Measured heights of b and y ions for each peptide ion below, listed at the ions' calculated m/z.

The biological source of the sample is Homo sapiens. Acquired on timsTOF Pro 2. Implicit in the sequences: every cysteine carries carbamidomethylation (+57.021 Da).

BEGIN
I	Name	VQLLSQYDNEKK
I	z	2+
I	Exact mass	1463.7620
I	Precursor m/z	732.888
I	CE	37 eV
m/z	intensità [%]	assegnazione
228.13	59	b2+
341.22	90	b3+
454.30	76	b4+
518.29	87	y4+
633.32	66	y5+
796.38	47	y6+
832.46	37	b7+
924.44	70	y7+
947.48	17	b8+
1011.47	77	y8+
1124.56	100	y9+
1237.64	52	y10+
END

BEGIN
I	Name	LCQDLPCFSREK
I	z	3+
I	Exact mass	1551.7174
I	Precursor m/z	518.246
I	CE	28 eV
m/z	intensità [%]	assegnazione
274.12	24	b2+
276.16	21	y2+
333.68	22	y5++
402.18	20	b3+
413.70	20	y6++
432.26	18	y3+
462.22	89	y7++
517.21	37	b4+
518.77	31	y8++
519.29	34	y4+
576.28	34	y9++
630.29	11	b5+
640.31	32	y10++
666.36	40	y5+
703.81	18	b11++
720.32	63	y11++
727.34	5	b6+
826.39	33	y6+
887.38	12	b7+
923.44	100	y7+
1036.52	16	y8+
1151.55	21	y9+
END

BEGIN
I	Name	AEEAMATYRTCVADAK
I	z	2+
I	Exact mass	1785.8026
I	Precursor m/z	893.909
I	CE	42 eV
m/z	intensità [%]	assegnazione
330.13	84	b3+
333.18	88	y3+
401.17	64	b4+
404.21	100	y4+
532.21	72	b5+
603.24	24	b6+
663.31	28	y6+
920.46	75	y8+
1023.46	53	b9+
1083.53	57	y9+
1124.50	76	b10+
1184.57	38	y10+
1383.60	39	b12+
1386.65	41	y12+
1569.67	22	b14+
END

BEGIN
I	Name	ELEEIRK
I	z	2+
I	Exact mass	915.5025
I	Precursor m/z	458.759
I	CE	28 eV
m/z	intensità [%]	assegnazione
243.13	33	b2+
303.21	35	y2+
372.18	31	b3+
416.30	45	y3+
545.34	56	y4+
674.38	100	y5+
770.40	40	b6+
787.47	36	y6+
END

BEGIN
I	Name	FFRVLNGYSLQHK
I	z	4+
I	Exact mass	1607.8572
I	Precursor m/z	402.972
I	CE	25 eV
m/z	intensità [%]	assegnazione
263.16	77	y4++
306.68	6	y5++
389.22	64	b6++
412.23	100	y3+
451.25	68	b3+
499.27	46	b8++
525.31	56	y4+
612.35	72	y5+
663.40	64	b5+
775.41	62	y6+
832.43	45	y7+
946.47	52	y8+
END

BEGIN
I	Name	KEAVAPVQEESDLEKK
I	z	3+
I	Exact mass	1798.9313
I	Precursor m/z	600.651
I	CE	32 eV
m/z	intensità [%]	assegnazione
275.21	36	y2+
298.67	35	b6++
404.25	16	y3+
412.24	29	b8++
424.72	20	y7++
428.25	19	b4+
476.76	30	b9++
489.24	32	y8++
499.29	100	b5+
517.33	24	y4+
553.27	30	y9++
596.34	43	b6+
602.81	23	y10++
632.36	29	y5+
651.33	30	y11++
686.85	39	y12++
695.41	59	b7+
719.39	40	y6+
736.39	33	y13++
771.90	33	y14++
823.47	28	b8+
827.42	27	b15++
836.43	31	y15++
848.44	28	y7+
952.51	16	b9+
977.48	46	y8+
1105.54	17	y9+
1204.61	22	y10+
1301.66	35	y11+
END

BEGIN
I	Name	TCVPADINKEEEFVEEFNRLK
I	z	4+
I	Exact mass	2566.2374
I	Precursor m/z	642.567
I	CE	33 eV
m/z	intensità [%]	assegnazione
262.09	100	b2+
361.15	52	b3+
416.30	35	y3+
468.25	50	y7++
500.25	47	b9++
517.79	36	y8++
530.34	41	y4+
564.77	19	b10++
591.32	51	y9++
644.27	22	b6+
655.84	47	y10++
677.41	33	y5+
693.81	36	b12++
806.45	38	y6+
816.88	21	b14++
848.93	33	y13++
881.40	28	b15++
905.95	41	y14++
935.49	40	y7+
1020.01	38	y16++
1034.56	39	y8+
1055.53	41	y17++
1104.05	31	y18++
1181.63	47	y9+
1310.67	30	y10+
1632.76	50	b14+
END

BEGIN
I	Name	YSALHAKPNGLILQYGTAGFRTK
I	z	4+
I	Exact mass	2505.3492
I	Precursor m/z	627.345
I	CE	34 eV
m/z	intensità [%]	assegnazione
251.10	62	b2+
386.21	72	b7++
419.23	65	y8++
564.79	34	y10++
608.35	100	y5+
621.34	74	y11++
643.32	41	b6+
679.39	60	y6+
753.92	68	b14++
771.41	57	b7+
780.44	45	y7+
837.46	42	y8+
868.48	6	y16++
1000.52	47	y9+
1128.58	43	y10+
END

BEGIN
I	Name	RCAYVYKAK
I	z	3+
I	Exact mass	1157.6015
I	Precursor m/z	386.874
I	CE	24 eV
m/z	intensità [%]	assegnazione
317.14	45	b2+
346.24	69	y3+
388.18	100	b3+
509.31	88	y4+
551.24	100	b4+
608.38	34	y5+
650.31	96	b5+
771.44	56	y6+
813.37	67	b6+
END

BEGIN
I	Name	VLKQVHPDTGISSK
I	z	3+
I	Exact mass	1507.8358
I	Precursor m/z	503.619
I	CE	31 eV
m/z	intensità [%]	assegnazione
213.16	6	b2+
234.14	11	y2+
235.16	1	b4++
296.67	3	y6++
321.18	29	y3+
341.25	3	b3+
353.22	7	b6++
401.75	3	b7++
402.71	33	y8++
434.26	6	y4+
459.26	3	b8++
469.31	15	b4+
471.24	15	y9++
491.28	12	y5+
509.79	1	b9++
520.77	6	y10++
538.30	8	b10++
568.38	6	b5+
584.80	22	y11++
592.33	31	y6+
594.84	2	b11++
638.36	2	b12++
648.85	81	y12++
681.87	3	b13++
705.39	30	y13++
705.44	8	b6+
707.36	32	y7+
802.49	1	b7+
804.41	100	y8+
917.52	1	b8+
941.47	29	y9+
1018.57	3	b9+
1040.54	13	y10+
1075.59	3	b10+
1168.60	5	y11+
1188.67	1	b11+
1275.71	2	b12+
1296.69	1	y12+
END

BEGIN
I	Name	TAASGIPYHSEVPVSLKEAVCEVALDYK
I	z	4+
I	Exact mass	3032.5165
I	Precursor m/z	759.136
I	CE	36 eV
m/z	intensità [%]	assegnazione
244.13	38	b3+
310.18	48	y2+
425.20	40	y3+
501.27	42	b6+
538.29	42	y4+
557.76	32	b11++
598.32	23	b7+
609.32	40	y5+
705.36	57	b14++
708.39	55	y6+
712.86	66	y12++
761.38	52	b8+
769.40	65	y13++
812.92	50	y14++
837.44	36	y7+
910.98	100	y16++
960.51	30	y17++
997.47	50	y8+
1068.55	33	y19++
1096.53	25	y9+
1114.52	36	b11+
1137.08	44	y20++
1167.57	20	y10+
1213.58	23	b12+
1218.61	35	y21++
1267.14	31	y22++
1296.61	19	y11+
1323.68	33	y23++
1409.71	38	b14+
1424.71	35	y12+
1537.79	19	y13+
END

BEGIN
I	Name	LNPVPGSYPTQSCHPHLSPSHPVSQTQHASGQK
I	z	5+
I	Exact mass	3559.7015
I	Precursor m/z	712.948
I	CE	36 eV
m/z	intensità [%]	assegnazione
228.13	37	b2+
325.19	77	b3+
378.19	73	y7++
424.26	45	b4+
490.26	54	y5+
536.26	86	y10++
634.32	41	y12++
665.36	63	b7+
702.85	53	y13++
755.38	26	y7+
818.38	48	b15++
856.43	49	y8+
894.95	100	y17++
963.48	70	y18++
984.49	59	y9+
1012.01	40	y19++
1071.52	72	y10+
1160.55	52	y21++
END